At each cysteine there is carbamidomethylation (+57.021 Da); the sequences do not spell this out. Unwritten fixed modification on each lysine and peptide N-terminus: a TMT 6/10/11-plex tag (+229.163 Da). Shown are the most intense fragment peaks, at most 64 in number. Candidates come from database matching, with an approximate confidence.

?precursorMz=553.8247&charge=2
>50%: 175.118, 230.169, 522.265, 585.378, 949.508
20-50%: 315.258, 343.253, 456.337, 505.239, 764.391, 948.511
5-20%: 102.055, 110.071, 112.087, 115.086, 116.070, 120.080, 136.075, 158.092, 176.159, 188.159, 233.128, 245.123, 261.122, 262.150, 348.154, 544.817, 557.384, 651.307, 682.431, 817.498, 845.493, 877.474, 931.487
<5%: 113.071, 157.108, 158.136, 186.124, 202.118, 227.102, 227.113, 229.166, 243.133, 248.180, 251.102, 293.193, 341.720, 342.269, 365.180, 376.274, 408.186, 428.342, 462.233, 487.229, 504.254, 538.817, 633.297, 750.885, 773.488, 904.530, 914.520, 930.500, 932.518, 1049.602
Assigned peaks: y1 +R (175.118) | y2 +S (262.150) | y4 +PY (522.265) | y5 +E (651.307) | y6 +I (764.391) | b1 +I (343.253) | b2 +I (456.337) | b3 +E (585.378) | b4 +P (682.431) | b5 +Y (845.493) | b6 +S (932.518) | y1-H2O (157.108) | y1-NH3 (158.092) | y2-NH3 (245.123) | y3-NH3 (408.186) | y4-H2O (504.254) | y4-NH3 (505.239) | y5-H2O (633.297) | b6-H2O (914.520) | a1 (315.258) | a2 (428.342) | a3 (557.384) | a5 (817.498) | a6 (904.530) | precursor-H2O++ (544.817) | int EP (227.102) | int PY-CO (233.128) | int IE (243.133) | int YS (251.102) | int PY (261.122) | int PYS (348.154) | imm E (102.055) | imm R-NH3 (112.087) | imm Y (136.075) | intact tag (230.169)
Call: IIEPYSR (99%)
Calculated monoisotopic mass: 1105.6334 Da
Error: +1.3 ppm
Explained intensity: 72%
Bond coverage: 6 of 6
From protein: PCI domain-containing protein (NEMVEDRAFT_v1g219029, A7SXG5)
Species: Nematostella vectensis
Residues whose order the peaks leave open: none

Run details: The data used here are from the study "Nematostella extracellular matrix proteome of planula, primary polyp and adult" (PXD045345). The sample is from Nematostella vectensis. Recorded for this sample: material: decellularized mesoglea (extracellular matrix). Digested with trypsin. These spectra were measured on Q Exactive.